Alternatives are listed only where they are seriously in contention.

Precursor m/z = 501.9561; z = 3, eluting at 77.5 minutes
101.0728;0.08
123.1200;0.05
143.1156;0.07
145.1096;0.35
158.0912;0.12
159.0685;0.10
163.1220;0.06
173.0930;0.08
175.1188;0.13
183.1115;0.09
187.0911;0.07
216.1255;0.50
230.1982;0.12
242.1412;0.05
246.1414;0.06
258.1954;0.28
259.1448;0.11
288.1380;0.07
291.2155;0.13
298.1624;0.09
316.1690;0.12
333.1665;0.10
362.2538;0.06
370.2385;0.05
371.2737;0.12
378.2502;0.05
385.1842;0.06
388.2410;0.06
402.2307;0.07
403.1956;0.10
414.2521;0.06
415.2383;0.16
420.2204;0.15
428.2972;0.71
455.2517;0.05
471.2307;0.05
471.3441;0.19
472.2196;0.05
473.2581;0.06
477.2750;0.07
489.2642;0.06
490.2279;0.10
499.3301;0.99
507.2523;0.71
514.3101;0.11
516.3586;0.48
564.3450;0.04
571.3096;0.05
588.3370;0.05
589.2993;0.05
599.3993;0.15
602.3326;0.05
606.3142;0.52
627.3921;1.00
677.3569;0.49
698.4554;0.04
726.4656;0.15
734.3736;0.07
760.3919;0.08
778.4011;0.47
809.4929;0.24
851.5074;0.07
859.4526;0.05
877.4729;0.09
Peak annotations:
* 175.1188 = y1
* 420.2204 = y4
* 507.2523 = y5
* 606.3142 = y6
* 677.3569 = y7
* 778.4011 = y8
* 877.4729 = y9
* 258.1954 = b1
* 371.2737 = b2
* 428.2972 = b3
* 499.3301 = b4
* 627.3921 = b5
* 726.4656 = b6
* 158.0912 = y1-NH3
* 259.1448 = y2-NH3
* 403.1956 = y4-NH3
* 490.2279 = y5-NH3
* 589.2993 = y6-NH3
* 760.3919 = y8-H2O
* 859.4526 = y9-H2O
* 809.4929 = b7-H2O
* 230.1982 = a1
* 471.3441 = a4
* 599.3993 = a5
* 173.0930 = int. TA
* 145.1096 = whole tag
Peptide: (itraq4)-LLGAQVTAVSSGTR (confident, 99%)
Formula: C61[13C]3H114N19[15N]O21
Calculated monoisotopic mass: 1502.8538 Da
Precursor mass error: -4.9 ppm
Intensity explained: 69%
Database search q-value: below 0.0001
Protein's organism: Acidithiobacillus ferrooxidans
Observed mass: 1502.846 Da
Order taken from the database: S11-T13

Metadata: organism=Acidithiobacillus ferrooxidans ATCC 53993. The sample: strain: ATCC 53993; material: cells; itraq mix: control (114), adapted to 100 mM CdSO4 (115), 60 min shock in 75 mM CdSO4 (116). Digestion enzyme: trypsin. Acquisition instrument: TripleTOF 5600.